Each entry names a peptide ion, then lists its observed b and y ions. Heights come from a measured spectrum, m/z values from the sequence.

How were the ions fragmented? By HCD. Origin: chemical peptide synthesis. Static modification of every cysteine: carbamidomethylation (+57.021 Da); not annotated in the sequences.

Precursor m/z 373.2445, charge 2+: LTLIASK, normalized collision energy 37
531.35 : 100.0 (y5)
215.14 : 59.9 (b2)
147.11 : 48.2 (y1)
418.27 : 34.5 (y4)

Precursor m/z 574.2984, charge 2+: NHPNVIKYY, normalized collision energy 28
252.11 : 100.0 (b2)
896.49 : 54.6 (y7)
675.36 : 45.4 (b6)
345.14 : 39.9 (y2)
483.76 : 31.2 (b8^2)
803.45 : 25.2 (b7)
473.24 : 20.1 (y3)
562.27 : 18.7 (b5)
517.28 : 6.7 (y8^2)
586.32 : 5.7 (y4)
182.08 : 5.4 (y1)
448.75 : 4.0 (y7^2)
463.20 : 2.8 (b4)
799.43 : 2.0 (y6)
349.16 : 2.0 (b3)
966.52 : 1.5 (b8)
402.23 : 1.4 (b7^2)
685.39 : 1.0 (y5)

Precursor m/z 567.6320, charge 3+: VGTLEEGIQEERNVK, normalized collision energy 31
801.41 : 100.0 (y14^2)
665.83 : 85.8 (y11^2)
722.38 : 54.0 (y12^2)
772.90 : 40.7 (y13^2)
601.31 : 40.2 (y10^2)
536.79 : 27.6 (y9^2)
147.11 : 17.5 (y1)
157.10 : 17.3 (b2)
258.14 : 15.5 (b3)
902.47 : 9.5 (y7)
774.41 : 8.2 (y6)
451.74 : 5.6 (y7^2)
1072.57 : 4.9 (y9)
645.37 : 4.7 (y5)
1201.62 : 4.6 (y10)
323.19 : 3.6 (y5^2)
728.36 : 3.4 (b13^2)
516.33 : 3.2 (y4)
246.18 : 3.2 (y2)
671.34 : 3.0 (b12^2)
1330.66 : 2.5 (y11)
360.22 : 2.0 (y3)

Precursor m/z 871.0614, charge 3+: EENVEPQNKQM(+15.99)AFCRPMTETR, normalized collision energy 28
1005.97 : 100.0 (y16^2)
1070.49 : 27.0 (y17^2)
373.14 : 26.9 (b3)
276.17 : 16.7 (y2)
472.20 : 10.8 (b4)
259.09 : 8.2 (b2)
1177.05 : 7.1 (y19^2)
708.32 : 6.4 (y11^2)
1168.51 : 6.2 (b19^2)
893.41 : 5.6 (y14^2)

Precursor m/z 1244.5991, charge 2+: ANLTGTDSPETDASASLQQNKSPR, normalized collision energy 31
1286.68 : 100.0 (y12)
359.20 : 91.2 (y3)
908.45 : 80.2 (y17^2)
272.17 : 72.0 (y2)
1728.85 : 70.7 (y16)
1215.64 : 60.1 (y11)
1044.99 : 48.6 (y20^2)
1401.71 : 48.3 (y13)
1057.57 : 48.2 (y9)
857.46 : 47.7 (y7)
400.22 : 39.1 (b4)
1502.76 : 34.6 (y14)
729.40 : 34.6 (y6)
601.34 : 29.2 (y5)
1128.61 : 29.0 (y10)
864.93 : 27.2 (y16^2)
760.35 : 26.0 (b8)
1815.88 : 25.5 (y17)
970.54 : 24.1 (y8)
487.30 : 19.8 (y4)
175.12 : 19.4 (y1)
673.32 : 16.1 (b7)
965.96 : 13.7 (y18^2)
1631.80 : 8.8 (y15)
558.29 : 8.7 (b6)

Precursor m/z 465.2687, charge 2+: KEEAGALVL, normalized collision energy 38
586.28 : 100.0 (b6)
132.10 : 88.7 (y1)
699.37 : 71.3 (b7)
231.17 : 28.2 (y2)
258.14 : 16.3 (b2)
515.25 : 15.4 (b5)
387.19 : 11.4 (b3)
458.22 : 4.6 (b4)
798.44 : 4.3 (b8)

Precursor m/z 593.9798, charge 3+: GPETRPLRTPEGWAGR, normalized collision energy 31
620.33 : 100.0 (y11^2)
772.37 : 89.1 (y7)
546.28 : 82.5 (y5)
175.12 : 65.4 (y1)
454.26 : 60.6 (b8^2)
803.41 : 54.1 (b15^2)
774.90 : 45.5 (b14^2)
155.08 : 42.4 (b2)
617.83 : 39.8 (b11^2)
739.38 : 37.5 (b13^2)
646.34 : 34.8 (b12^2)
571.81 : 31.2 (y10^2)
541.27 : 26.7 (b5)
873.42 : 26.2 (y8)
504.78 : 25.5 (b9^2)
386.69 : 25.3 (y7^2)
698.38 : 21.1 (y12^2)
515.26 : 20.3 (y9^2)
675.32 : 19.4 (y6)
284.12 : 12.9 (b3)
489.26 : 7.1 (y4)
813.43 : 7.0 (y14^2)
232.14 : 6.7 (y2)

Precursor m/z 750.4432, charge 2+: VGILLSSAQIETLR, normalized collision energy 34
1004.54 : 100.0 (y9)
1117.62 : 53.6 (y10)
270.18 : 45.2 (b3)
917.51 : 35.2 (y8)
1230.71 : 19.2 (y11)
383.27 : 16.9 (b4)
830.47 : 16.5 (y7)
175.12 : 11.9 (y1)
759.44 : 11.6 (y6)
389.25 : 10.0 (y3)
518.29 : 8.9 (y4)
631.38 : 8.6 (y5)
157.10 : 3.3 (b2)
288.20 : 3.1 (y2)
1400.81 : 1.8 (y13)
496.35 : 1.7 (b5)
1212.68 : 1.3 (b12)
1343.79 : 0.8 (y12)
559.31 : 0.5 (y10^2)